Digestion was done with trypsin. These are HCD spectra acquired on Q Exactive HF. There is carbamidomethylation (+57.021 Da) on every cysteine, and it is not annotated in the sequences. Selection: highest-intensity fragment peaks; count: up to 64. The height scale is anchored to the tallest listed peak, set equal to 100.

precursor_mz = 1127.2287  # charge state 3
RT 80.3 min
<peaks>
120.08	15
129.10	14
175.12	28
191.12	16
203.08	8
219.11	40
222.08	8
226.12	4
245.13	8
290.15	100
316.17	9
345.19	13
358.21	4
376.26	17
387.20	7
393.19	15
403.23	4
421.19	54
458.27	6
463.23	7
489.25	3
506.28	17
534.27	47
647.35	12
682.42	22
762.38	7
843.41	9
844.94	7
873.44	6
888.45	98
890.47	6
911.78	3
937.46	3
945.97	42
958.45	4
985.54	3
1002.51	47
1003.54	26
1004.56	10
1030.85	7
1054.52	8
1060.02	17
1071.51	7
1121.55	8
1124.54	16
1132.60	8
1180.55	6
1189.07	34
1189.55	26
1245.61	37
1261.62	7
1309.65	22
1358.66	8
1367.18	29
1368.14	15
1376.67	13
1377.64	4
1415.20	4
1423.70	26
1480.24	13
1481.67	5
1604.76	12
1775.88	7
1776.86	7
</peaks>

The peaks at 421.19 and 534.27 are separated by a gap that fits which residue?
The separation is 113.08, consistent with leucine or isoleucine (L/I) at residue mass 113.08.

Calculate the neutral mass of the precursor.
3378.664 Da. Working: subtract the proton mass 1.00728 from the m/z, then multiply by 3.

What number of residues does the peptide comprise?
The peptide is 31 residues long.

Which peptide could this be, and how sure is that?
AFAMIIDKLEEDIN[+0.9840]SSMTNSTAASRPPVTLR - very strong

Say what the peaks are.
120.08,imm. F
175.12,y1
191.12,a2
203.08,internal-AM
219.11,b2
245.13,internal-MI
290.15,b3
316.17,internal-AMI
358.21,internal-MII
393.19,a4
421.19,b4
463.23,internal-FAMI
506.28,a5
534.27,b5
647.35,b6
682.42,y6
762.38,b7
844.94,y16(2+)
873.44,b8-NH3
888.45,y17(2+)
890.47,b8
937.46,y18-NH3(2+)
945.97,y18(2+)
985.54,b9-H2O
1002.51,y19(2+)
1030.85,y28(3+)
1054.52,y29(3+)
1060.02,y20(2+)
1121.55,p-NH3(3+)
1124.54,y21(2+)
1132.60,b10
1180.55,y22-NH3(2+)
1189.07,y22(2+)
1245.61,y23(2+)
1309.65,y24(2+)
1358.66,b12-H2O
1376.67,b12
1415.20,y26-NH3(2+)
1423.70,y26(2+)
1480.24,y27(2+)
1604.76,b14
1775.88,y17